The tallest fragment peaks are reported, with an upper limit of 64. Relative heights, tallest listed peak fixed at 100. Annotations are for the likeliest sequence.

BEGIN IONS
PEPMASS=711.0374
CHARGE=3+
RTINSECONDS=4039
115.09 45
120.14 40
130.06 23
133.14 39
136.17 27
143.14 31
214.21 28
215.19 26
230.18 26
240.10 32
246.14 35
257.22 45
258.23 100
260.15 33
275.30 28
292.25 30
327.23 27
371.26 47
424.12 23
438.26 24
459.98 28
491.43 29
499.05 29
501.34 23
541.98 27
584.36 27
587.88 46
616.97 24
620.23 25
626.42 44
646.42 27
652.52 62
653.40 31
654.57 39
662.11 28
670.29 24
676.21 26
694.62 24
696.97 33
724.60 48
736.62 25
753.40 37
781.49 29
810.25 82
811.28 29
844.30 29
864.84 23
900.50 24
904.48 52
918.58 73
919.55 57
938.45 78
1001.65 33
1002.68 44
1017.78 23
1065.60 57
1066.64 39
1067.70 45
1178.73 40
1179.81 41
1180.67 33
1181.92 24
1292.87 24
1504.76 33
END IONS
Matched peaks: 115.09 [a1], 120.14 [F immonium], 136.17 [Y immonium], 143.14 [b1], 257.22 [b2], 275.30 [y2], 438.26 [y3], 459.98 [y7²⁺], 646.42 [y10²⁺], 652.52 [y5], 653.40 [y5+i], 676.21 [b12²⁺], 724.60 [y12²⁺], 753.40 [y13²⁺], 781.49 [y6], 900.50 [y7-H2O], 918.58 [y7], 938.45 [y16²⁺], 1065.60 [y8], 1178.73 [y9], 1504.76 [y13]
What it could be:
#1 [Carbamyl]-VNPC[Carbamidomethyl]IGGVILFHETLYQK | 80%
#2 another sequence or form | 20%
Neutral mass: 2130.090 Da

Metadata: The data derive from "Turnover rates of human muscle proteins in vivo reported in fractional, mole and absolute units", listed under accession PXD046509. Organism(s): Homo sapiens. The sample: material: vastus lateralis muscle; clinical group: healthy, physically active; treatment: daily deuterium oxide (D2O) intake; time: day 8 of D2O intake. Enzyme: trypsin. Instrument = Q Exactive HF; fragmentation = HCD. MS2 resolution: low (0.5 m/z tolerance).